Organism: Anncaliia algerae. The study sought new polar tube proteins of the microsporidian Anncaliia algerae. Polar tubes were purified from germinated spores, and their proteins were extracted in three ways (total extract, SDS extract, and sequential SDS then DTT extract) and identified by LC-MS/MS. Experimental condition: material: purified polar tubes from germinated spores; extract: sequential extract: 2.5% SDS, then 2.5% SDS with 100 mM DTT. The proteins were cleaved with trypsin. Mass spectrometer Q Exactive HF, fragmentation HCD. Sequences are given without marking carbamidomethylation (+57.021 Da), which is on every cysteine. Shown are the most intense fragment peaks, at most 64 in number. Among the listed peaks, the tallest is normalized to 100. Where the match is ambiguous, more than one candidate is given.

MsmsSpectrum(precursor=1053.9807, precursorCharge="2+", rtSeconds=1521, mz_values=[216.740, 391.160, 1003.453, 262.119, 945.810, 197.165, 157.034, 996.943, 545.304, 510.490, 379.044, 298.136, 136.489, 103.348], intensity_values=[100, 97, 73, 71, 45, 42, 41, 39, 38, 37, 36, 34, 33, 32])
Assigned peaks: 262.119 [b2], 391.160 [b3], 996.943 [y18^2], 1003.453 [y9]
Assignment: NFEVSQGDLNPNDEINSSK, probability 60%
Observed mass: 2105.947 Da